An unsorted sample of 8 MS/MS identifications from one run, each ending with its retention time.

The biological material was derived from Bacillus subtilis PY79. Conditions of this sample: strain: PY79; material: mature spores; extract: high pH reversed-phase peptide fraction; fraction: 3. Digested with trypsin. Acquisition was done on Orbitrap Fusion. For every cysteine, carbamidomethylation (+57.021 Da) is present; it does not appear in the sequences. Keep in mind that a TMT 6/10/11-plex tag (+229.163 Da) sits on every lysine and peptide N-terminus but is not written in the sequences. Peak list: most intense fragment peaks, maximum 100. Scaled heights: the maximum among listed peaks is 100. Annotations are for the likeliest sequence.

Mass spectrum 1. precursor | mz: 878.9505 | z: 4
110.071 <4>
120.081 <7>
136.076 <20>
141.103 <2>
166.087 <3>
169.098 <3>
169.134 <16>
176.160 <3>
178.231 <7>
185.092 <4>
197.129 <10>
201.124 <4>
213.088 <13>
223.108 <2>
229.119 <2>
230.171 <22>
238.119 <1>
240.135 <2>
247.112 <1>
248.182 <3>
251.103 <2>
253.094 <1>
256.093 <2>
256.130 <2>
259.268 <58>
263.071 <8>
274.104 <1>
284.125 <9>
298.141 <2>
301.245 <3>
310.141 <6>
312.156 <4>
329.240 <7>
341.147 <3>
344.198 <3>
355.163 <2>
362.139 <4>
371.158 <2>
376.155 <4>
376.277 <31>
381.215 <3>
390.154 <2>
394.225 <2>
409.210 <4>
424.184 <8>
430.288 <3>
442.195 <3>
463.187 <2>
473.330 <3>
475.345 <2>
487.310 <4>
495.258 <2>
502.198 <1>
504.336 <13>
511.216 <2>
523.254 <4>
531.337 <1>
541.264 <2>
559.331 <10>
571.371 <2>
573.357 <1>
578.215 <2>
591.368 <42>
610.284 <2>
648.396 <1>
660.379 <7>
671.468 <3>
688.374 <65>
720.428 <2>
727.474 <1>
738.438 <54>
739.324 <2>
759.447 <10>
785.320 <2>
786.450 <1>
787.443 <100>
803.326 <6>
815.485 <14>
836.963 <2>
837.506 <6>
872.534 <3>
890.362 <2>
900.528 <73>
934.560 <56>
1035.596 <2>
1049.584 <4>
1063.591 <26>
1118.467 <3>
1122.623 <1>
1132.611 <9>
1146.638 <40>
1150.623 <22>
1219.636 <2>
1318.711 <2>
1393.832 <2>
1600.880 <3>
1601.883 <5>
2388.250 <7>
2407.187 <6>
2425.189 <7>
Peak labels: 376.277 y1 +K; 504.336 y2 +Q; 591.368 y3 +S; 738.438 y4 +F; 837.506 y5 +V; 934.560 y6 +P; 1049.584 y7 +D; 1146.638 y8 +P; 329.240 b1 +V; 430.288 b2 +T; 559.331 b3 +E; 688.374 b4 +E; 787.443 b5 +V; 900.528 b6 +I; 1063.591 b7 +Y; 1150.623 b8 +S; 1318.711 b10 +PA; 487.310 y2-NH3; 573.357 y3-H2O; 720.428 y4-H2O; 1132.611 b8-H2O; 301.245 a1; 531.337 a3; 660.379 a4; 759.447 a5; 872.534 a6; 1035.596 a7; 1122.623 a8; 141.103 int PA-CO; 169.098 int PA; 169.134 int VP-CO; 185.092 int SP; 197.129 int VP; 201.124 int TV; 213.088 int PD; 223.108 int YS-CO; 229.119 int EV; 238.119 int SPA-H2O; 247.112 int VM[+15.9949]; 251.103 int YS; 256.093 int DGT-H2O; 256.130 int SPA; 263.071 int M[+15.9949]D; 274.104 int DGT; 284.125 int PAD; 310.141 int PDP; 312.156 int DVP; 341.147 int PADG; 344.198 int PVF; 362.139 int VM[+15.9949]D; 371.158 int SPAD; 376.155 int M[+15.9949]DL; 409.210 int VPDP; 442.195 int PADGT; 463.187 int TVM[+15.9949]D; 541.264 int PADGTV; 120.081 F immonium; 136.076 Y immonium; 230.171 whole tag
Best match: VTEEVIYSPADGTVM[+15.9949]DLSDVPDPVFSQK (confident, 99%)
RT (min): 94.8

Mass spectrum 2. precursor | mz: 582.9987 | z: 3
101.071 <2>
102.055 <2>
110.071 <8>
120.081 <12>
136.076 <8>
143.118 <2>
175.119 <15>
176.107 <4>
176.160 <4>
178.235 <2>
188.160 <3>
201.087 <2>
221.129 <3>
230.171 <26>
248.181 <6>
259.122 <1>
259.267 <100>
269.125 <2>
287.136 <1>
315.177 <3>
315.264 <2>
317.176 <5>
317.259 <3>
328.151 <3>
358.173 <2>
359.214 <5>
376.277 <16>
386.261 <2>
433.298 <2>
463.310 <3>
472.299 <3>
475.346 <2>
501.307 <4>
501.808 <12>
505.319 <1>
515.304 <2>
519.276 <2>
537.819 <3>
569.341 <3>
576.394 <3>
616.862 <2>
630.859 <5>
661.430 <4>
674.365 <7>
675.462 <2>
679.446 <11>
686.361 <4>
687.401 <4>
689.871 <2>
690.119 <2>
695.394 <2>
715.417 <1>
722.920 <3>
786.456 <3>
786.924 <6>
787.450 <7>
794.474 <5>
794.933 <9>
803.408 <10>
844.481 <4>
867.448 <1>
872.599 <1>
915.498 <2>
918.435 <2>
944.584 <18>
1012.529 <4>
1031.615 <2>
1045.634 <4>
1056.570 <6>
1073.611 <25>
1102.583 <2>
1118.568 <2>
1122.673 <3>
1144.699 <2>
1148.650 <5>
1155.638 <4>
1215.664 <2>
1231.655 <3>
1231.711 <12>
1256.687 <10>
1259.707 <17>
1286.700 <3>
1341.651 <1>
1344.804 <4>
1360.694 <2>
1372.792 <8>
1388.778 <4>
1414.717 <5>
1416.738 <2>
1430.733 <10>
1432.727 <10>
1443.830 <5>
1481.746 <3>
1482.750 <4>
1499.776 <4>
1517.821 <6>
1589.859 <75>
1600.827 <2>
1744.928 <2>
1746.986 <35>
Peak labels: 175.119 y1 +R; 674.365 y5; 803.408 y6 +E; 918.435 y7 +D; 1388.778 y9 +LK; 359.214 b1 +E; 472.299 b2 +L; 944.584 b4 +KD; 1259.707 b6 +EW; 1372.792 b7 +L; 1443.830 b8 +A; 287.136 y2-NH3; 358.173 y3-NH3; 1231.711 a6; 1344.804 a7; 1746.986 precursor; 102.055 E immonium; 230.171 whole tag
Best match: ELKDEWLAER (confident, 99%)
RT (min): 65.2

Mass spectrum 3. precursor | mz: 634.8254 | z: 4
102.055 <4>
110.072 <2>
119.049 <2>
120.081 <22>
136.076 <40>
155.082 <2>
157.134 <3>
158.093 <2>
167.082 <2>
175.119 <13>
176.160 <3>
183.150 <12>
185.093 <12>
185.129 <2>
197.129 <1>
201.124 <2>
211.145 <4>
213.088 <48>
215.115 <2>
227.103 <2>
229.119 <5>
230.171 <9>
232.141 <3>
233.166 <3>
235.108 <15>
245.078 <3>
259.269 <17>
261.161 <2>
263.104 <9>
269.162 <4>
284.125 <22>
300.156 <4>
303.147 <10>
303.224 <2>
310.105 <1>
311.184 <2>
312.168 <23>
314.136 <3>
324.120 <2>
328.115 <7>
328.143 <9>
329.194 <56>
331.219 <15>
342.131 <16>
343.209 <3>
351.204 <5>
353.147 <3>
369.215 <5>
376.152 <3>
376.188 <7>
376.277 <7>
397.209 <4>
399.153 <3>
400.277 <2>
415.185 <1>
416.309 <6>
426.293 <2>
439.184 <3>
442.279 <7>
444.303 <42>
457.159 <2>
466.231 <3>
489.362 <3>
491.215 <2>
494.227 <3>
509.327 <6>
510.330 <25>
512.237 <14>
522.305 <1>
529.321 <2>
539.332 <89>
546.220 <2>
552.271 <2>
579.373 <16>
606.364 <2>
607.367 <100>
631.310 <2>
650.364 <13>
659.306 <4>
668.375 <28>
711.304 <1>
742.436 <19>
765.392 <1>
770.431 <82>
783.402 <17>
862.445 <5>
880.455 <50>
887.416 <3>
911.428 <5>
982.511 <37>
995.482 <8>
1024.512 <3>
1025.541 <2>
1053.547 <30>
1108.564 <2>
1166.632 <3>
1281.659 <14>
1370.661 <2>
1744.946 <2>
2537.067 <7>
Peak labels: 175.119 y1 +R; 232.141 y2 +G; 329.194 y3 +P; 442.279 y4 +I; 539.332 y5 +P; 668.375 y6 +E; 783.402 y7 +D; 880.455 y8 +P; 995.482 y9 +D; 1108.564 y10 +L; 1370.661 y12 +DF; 552.271 y19^4; 331.219 b1 +T; 444.303 b2 +L; 607.367 b3 +Y; 770.431 b4 +Y; 982.511 b6 +PD; 1053.547 b7 +A; 1166.632 b8 +I; 1281.659 b9 +D; 158.093 y1-NH3; 215.115 y2-NH3; 311.184 y3-H2O; 312.168 y3-NH3; 522.305 y5-NH3; 650.364 y6-H2O; 765.392 y7-H2O; 862.445 y8-H2O; 426.293 b2-H2O; 303.224 a1; 416.309 a2; 579.373 a3; 742.436 a4; 155.082 int PG; 157.134 int AI-CO; 183.150 int PI-CO; 185.093 int PD-CO; 185.129 int AI; 201.124 int ID-CO; 211.145 int PI; 213.088 int PD; 227.103 int EP; 229.119 int ID; 233.166 int FL-CO; 235.108 int DF-CO; 245.078 int DE; 261.161 int FL; 263.104 int DF; 284.125 int PDA; 300.156 int DAI; 324.120 int PDE-H2O; 328.115 int DPD; 342.131 int PDE; 376.152 int YPD; 376.188 int IDF; 397.209 int PDAI; 415.185 int DAID; 439.184 int PDEP; 457.159 int DPDE; 491.215 int DFLD; 512.237 int PDAID; 659.306 int PDAIDF; 102.055 E immonium; 120.081 F immonium; 136.076 Y immonium; 230.171 whole tag
Best match: TLYYPDAIDFLDPDEPIPGR (confident, 99%)
RT (min): 101.3

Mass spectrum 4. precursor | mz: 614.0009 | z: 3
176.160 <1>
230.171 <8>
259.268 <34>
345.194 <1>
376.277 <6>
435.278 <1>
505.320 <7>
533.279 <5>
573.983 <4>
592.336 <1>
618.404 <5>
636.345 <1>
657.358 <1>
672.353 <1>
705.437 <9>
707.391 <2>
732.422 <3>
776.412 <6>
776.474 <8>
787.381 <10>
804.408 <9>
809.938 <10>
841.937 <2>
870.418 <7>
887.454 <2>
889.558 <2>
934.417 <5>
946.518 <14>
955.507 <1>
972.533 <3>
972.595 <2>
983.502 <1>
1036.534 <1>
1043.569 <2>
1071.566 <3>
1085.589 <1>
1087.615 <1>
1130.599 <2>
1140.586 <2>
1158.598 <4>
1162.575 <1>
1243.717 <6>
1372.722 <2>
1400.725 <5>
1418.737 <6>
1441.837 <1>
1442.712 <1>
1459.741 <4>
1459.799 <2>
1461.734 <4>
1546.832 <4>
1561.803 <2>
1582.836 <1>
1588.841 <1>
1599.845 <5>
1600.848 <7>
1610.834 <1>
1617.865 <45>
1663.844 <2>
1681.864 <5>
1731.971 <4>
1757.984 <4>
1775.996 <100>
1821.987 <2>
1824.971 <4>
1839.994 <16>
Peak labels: 376.277 y1 +K; 505.320 y2 +E; 618.404 y3 +L; 705.437 y4 +S; 776.474 y5 +A; 889.558 y6 +I; 533.279 b3 +STD; 345.194 b4^2 +R; 804.408 b5 +D; 972.595 y7-CH4SO; 1243.717 y9-CH4SO; 1459.799 y11-CH4SO; 672.353 b4-NH3; 787.381 b5-NH3; 934.417 b6-NH3; 1071.566 b8-CH4SO; 1158.598 b9-CH4SO; 1400.725 b11-CH4SO; 776.412 a5; 1839.994 precursor; 230.171 whole tag
Best match: STDRDM[+15.9949]IASLEK (confident, 99%)
RT (min): 39.9

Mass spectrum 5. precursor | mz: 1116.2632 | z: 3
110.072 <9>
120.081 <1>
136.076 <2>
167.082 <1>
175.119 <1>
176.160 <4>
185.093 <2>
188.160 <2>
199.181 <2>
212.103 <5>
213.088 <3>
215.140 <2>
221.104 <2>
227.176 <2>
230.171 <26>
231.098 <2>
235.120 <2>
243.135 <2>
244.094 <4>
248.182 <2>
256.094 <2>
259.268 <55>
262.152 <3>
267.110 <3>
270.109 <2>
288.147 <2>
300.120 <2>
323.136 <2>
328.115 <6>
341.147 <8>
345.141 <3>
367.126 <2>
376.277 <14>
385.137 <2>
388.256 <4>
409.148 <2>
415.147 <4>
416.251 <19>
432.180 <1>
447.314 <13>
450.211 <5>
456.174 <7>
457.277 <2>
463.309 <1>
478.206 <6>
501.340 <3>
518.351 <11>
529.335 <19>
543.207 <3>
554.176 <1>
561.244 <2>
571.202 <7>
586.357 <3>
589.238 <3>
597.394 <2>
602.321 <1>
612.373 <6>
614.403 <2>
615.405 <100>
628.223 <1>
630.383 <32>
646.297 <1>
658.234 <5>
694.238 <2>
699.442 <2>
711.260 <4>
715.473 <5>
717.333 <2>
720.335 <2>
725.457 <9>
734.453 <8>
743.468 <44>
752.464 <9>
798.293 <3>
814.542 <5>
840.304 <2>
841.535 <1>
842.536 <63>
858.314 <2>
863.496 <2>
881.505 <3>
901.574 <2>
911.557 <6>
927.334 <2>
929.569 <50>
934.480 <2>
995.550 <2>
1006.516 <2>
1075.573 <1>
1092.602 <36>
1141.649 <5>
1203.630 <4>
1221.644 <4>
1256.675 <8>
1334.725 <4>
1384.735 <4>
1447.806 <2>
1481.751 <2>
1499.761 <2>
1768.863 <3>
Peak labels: 376.277 y1 +K; 447.314 y2 +A; 518.351 y3 +A; 615.405 y4 +P; 752.464 y5 +H; 881.505 y6 +E; 995.550 y7 +N; 1092.602 y8 +P; 1221.644 y9 +E; 1334.725 y10 +L; 1447.806 y11 +L; 416.251 b1 +W; 529.335 b2 +I; 630.383 b3 +T; 743.468 b4 +L; 842.536 b5 +V; 929.569 b6 +S; 1141.649 b8 +PD; 1256.675 b9 +D; 1384.735 b10 +Q; 1499.761 b11 +D; 597.394 y4-H2O; 863.496 y6-H2O; 1075.573 y8-NH3; 1203.630 y9-H2O; 602.321 y9-H2O^2; 612.373 b3-H2O; 725.457 b4-H2O; 911.557 b6-H2O; 1481.751 b11-H2O; 1768.863 b14-H2O; 388.256 a1; 501.340 a2; 715.473 a4; 814.542 a5; 901.574 a6; 167.082 int SP-H2O; 185.093 int SP; 199.181 int LL-CO; 212.103 int PN; 213.088 int PD; 215.140 int IT; 227.176 int LL; 231.098 int TE; 235.120 int HP; 243.135 int EL; 244.094 int DQ; 267.110 int EH; 300.120 int SPD; 323.136 int EPN-H2O; 328.115 int PDD; 341.147 int EPN; 415.147 int SPDD; 456.174 int PDDQ; 478.206 int PNEH; 571.202 int PDDQD; 628.223 int PDDQDG; 646.297 int PNEHPA; 110.072 H immonium; 230.171 whole tag
Best match: WITLVSPDDQDGTELLLEPNEHPAAK (probable, 90%)
RT (min): 97.6

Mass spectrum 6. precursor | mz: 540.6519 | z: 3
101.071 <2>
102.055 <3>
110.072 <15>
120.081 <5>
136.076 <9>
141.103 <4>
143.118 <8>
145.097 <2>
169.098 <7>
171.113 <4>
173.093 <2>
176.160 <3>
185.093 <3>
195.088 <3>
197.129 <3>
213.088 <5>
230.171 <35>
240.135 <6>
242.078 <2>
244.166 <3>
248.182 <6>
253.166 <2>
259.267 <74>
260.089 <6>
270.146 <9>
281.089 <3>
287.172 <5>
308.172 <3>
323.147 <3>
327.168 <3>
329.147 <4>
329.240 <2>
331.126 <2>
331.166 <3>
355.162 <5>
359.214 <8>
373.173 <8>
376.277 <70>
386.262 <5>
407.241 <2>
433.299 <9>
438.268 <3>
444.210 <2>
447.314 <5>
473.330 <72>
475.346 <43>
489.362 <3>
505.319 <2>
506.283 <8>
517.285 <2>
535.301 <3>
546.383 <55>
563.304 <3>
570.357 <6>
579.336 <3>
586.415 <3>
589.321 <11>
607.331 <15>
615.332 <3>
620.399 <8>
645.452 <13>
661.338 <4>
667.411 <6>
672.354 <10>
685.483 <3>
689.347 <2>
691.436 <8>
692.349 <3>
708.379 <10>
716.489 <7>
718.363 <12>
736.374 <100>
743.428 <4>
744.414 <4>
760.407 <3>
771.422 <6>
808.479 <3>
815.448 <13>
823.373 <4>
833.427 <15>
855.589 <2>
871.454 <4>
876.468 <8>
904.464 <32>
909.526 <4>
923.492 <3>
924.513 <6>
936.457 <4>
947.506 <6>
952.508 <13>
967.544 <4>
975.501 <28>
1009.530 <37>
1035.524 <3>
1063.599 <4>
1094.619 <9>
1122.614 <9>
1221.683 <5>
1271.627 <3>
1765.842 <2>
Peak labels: 376.277 y1 +K; 475.346 y2 +V; 546.383 y3 +A; 645.452 y4 +V; 716.489 y5 +A; 359.214 b1 +E; 506.283 b2 +F; 607.331 b3 +T; 736.374 b4 +E; 833.427 b5 +P; 904.464 b6 +A; 975.501 b7 +A; 589.321 b3-H2O; 718.363 b4-H2O; 579.336 a3; 708.379 a4; 876.468 a6; 947.506 a7; 141.103 int PA-CO; 143.118 int AV-CO; 169.098 int PA; 171.113 int AV; 240.135 int PAA; 102.055 E immonium; 120.081 F immonium; 230.171 whole tag
Best match: EFTEPAAVAVK (confident, 99%)
RT (min): 59.9

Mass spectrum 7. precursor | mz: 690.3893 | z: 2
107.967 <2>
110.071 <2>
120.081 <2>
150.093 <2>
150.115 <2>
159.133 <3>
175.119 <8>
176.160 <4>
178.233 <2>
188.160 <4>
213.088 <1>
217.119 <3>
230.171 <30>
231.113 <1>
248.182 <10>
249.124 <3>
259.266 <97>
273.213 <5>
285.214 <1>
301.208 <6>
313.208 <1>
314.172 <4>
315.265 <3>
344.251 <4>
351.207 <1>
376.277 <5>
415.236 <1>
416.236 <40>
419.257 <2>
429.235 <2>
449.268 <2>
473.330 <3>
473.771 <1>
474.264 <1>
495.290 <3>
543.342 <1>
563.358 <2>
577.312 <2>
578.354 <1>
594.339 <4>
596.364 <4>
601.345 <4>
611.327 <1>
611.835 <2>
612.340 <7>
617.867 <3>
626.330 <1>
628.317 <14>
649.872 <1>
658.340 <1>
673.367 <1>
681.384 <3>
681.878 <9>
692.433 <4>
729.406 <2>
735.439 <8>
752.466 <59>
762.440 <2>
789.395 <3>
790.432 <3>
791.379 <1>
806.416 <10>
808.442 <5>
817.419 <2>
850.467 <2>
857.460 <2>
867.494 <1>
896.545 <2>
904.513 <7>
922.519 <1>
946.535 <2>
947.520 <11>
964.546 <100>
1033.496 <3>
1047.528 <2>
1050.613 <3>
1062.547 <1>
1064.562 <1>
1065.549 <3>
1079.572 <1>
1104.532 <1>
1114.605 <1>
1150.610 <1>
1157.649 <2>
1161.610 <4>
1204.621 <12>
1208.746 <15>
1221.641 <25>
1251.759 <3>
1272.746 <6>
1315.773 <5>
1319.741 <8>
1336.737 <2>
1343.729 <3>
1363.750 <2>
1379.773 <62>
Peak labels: 175.119 y1 +R; 752.466 y4 +YGK; 867.494 y5 +D; 964.546 y6 +P; 1079.572 y7 +D; 301.208 b1 +A; 416.236 b2 +D; 628.317 b4 +PD; 791.379 b5 +Y; 735.439 y4-NH3; 850.467 y5-NH3; 946.535 y6-H2O; 947.520 y6-NH3; 473.771 y6-H2O^2; 474.264 y6-NH3^2; 1062.547 y7-NH3; 273.213 a1; 681.384 precursor-H2O^2; 681.878 precursor-NH3^2; 1379.773 precursor; 578.354 int YGK; 790.432 int PDYGK; 230.171 whole tag
Best match: ADPDYGKR (confident, 99%)
RT (min): 20.4

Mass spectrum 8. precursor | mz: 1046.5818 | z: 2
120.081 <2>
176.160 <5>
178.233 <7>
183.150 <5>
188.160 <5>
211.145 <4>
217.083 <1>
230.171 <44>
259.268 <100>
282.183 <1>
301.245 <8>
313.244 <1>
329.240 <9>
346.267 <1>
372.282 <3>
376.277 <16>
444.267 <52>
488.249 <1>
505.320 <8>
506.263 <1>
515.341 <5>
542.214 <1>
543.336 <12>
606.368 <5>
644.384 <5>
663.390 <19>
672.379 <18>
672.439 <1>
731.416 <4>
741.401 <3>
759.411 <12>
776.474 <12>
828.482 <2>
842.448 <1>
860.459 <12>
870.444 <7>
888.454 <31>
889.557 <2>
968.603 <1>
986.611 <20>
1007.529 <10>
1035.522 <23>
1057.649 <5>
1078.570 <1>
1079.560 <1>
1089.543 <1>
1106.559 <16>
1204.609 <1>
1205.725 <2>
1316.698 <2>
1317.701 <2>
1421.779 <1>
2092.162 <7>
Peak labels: 376.277 y1 +K; 505.320 y2 +E; 606.368 y3 +T; 663.390 y4 +G; 776.474 y5 +I; 889.557 y6 +I; 986.611 y7 +P; 1057.649 y8 +A; 329.240 b1 +V; 444.267 b2 +D; 543.336 b3 +V; 672.379 b4 +E; 759.411 b5 +S; 888.454 b6 +E; 1035.522 b7 +F; 1106.559 b8 +A; 1316.698 b10 +PI; 968.603 y7-H2O; 741.401 b5-H2O; 870.444 b6-H2O; 301.245 a1; 515.341 a3; 644.384 a4; 731.416 a5; 860.459 a6; 1007.529 a7; 1078.570 a8; 2092.162 precursor; 183.150 int PI-CO; 211.145 int PI; 217.083 int ES; 282.183 int API; 120.081 F immonium; 230.171 whole tag; 1317.701 b10 13C
Best match: VDVESEFAPIIGTEK (confident, 99%)
RT (min): 91.2